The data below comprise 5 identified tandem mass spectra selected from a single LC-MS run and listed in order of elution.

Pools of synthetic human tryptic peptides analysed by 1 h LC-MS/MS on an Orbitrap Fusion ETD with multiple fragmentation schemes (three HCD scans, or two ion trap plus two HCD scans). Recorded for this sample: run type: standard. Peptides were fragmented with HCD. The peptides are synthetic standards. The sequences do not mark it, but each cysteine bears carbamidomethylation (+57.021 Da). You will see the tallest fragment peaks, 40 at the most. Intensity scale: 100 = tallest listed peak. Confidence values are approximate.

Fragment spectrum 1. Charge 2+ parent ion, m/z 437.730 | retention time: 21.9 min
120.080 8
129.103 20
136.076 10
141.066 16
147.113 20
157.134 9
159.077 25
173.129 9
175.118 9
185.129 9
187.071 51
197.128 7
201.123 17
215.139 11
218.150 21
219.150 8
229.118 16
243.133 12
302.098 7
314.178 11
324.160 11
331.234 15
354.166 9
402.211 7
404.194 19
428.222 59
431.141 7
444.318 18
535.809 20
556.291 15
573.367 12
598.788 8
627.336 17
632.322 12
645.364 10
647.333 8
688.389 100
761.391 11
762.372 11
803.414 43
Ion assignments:
y1-H2O	129.103
y1	147.113
internal IA-CO	157.134
a2	159.077
internal IA	185.129
b2	187.071
y2-NH3	201.123
internal EI-CO	215.139
y2	218.150
internal EI	243.133
b3	302.098
y3	331.234
y7++	402.211
b4	431.141
y4	444.318
y5	573.367
y6	688.389
y7	803.414
Proposed peptide: ADDEIIAK
Posterior probability: 0.99
Modified residues: none
Observed mass: 873.445 Da
Order taken from the database: none

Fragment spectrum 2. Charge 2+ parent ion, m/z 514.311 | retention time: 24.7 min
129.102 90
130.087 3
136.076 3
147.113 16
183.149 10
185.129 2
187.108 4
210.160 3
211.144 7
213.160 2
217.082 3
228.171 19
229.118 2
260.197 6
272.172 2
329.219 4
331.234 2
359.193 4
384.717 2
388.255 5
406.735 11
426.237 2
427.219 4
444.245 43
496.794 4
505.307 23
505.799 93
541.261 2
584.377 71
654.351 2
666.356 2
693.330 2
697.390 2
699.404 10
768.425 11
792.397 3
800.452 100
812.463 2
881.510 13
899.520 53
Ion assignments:
y1-H2O	129.102
y1-NH3	130.087
y1	147.113
internal AL	185.129
b2-H2O	210.160
b2-NH3	211.144
internal TD	217.082
b2	228.171
y2	260.197
b3	329.219
y3	331.234
b8++	384.717
y4	388.255
b4-H2O	426.237
b4-NH3	427.219
b4	444.245
p-H2O++	505.307
p-NH3++	505.799
y6	584.377
b7	697.390
y7	699.404
b8	768.425
y8	800.452
b9	881.510
y9	899.520
Proposed peptide: KVTDPVGALK
Posterior probability: 0.99
Modified residues: none
Observed mass: 1026.607 Da
Order taken from the database: P5-V6

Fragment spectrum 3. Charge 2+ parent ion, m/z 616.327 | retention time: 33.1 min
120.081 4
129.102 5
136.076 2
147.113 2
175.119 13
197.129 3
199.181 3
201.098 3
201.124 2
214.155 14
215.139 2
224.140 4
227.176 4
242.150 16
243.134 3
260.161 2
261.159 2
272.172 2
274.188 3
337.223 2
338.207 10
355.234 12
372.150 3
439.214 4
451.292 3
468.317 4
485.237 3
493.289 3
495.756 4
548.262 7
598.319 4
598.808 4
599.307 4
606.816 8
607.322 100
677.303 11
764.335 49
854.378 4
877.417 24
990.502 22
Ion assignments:
y1	175.119
internal LL-CO	199.181
internal LS	201.124
a2	214.155
b2-H2O	224.140
internal LL	227.176
b2	242.150
y2	274.188
b3-H2O	337.223
b3-NH3	338.207
b3	355.234
y7++	439.214
b4-NH3	451.292
b4	468.317
y8++	495.756
y4	548.262
p-H2O++	607.322
y5	677.303
y6	764.335
y7	877.417
y8	990.502
Proposed peptide: QLLLSENCVR
Posterior probability: 0.99
Modified residues: only the fixed ones
Observed mass: 1230.639 Da
Order taken from the database: Q1-L2, N7-C8

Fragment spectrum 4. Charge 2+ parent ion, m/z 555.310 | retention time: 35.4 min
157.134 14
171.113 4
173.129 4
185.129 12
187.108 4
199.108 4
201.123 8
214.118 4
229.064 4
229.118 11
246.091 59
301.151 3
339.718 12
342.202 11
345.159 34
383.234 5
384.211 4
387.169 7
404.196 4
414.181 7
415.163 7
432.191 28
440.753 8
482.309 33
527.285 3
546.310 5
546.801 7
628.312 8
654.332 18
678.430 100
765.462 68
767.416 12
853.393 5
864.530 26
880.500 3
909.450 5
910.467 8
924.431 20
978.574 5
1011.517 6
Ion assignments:
internal VS	187.108
internal NV	214.118
b2-NH3	229.064
b2	246.091
internal NVS	301.151
y6++	339.718
b3	345.159
y7++	383.234
a4	404.196
b4-H2O	414.181
b4-NH3	415.163
b4	432.191
y4	482.309
p-H2O++	546.310
p-NH3++	546.801
b6	628.312
y6	678.430
y7	765.462
y8	864.530
y9	978.574
Proposed peptide: MNVSPVPPLR
Posterior probability: 0.99
Modified residues: none
Observed mass: 1108.605 Da
Order taken from the database: P5-V6, P7-R10
Probable co-eluting peptide: DLLIGDIHGR (2+, m/z 554.81): b2 229.118, b3 342.202, y6 654.332, y7 767.416, y8 880.500

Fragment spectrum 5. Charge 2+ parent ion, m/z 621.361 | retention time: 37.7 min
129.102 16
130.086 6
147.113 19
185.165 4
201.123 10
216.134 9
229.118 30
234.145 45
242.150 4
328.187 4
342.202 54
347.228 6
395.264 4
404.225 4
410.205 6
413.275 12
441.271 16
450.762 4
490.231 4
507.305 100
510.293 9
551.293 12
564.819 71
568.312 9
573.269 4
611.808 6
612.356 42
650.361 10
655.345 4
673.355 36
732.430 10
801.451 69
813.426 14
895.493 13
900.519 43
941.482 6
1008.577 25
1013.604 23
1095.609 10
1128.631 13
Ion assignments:
y1-H2O	129.102
y1-NH3	130.086
y1	147.113
a2	201.123
y2-H2O	216.134
b2	229.118
y2	234.145
internal DLV	328.187
b3	342.202
y3	347.228
a4	413.275
b4	441.271
y7++	450.762
y8++	507.305
y4	510.293
y9++	564.819
internal KYYI	568.312
p-H2O++	612.356
y5-H2O	655.345
y5	673.355
b6	732.430
y6	801.451
b7	895.493
y7	900.519
b8	1008.577
y8	1013.604
b9	1095.609
y9	1128.631
Proposed peptide: IDLVKYYISK
Posterior probability: 0.99
Modified residues: none
Observed mass: 1240.707 Da
Order taken from the database: none
Probable co-eluting peptide: EGIQYVFQTR (2+, m/z 620.82): y3 404.225, y4 551.293, y5 650.361, y6 813.426, y7 941.482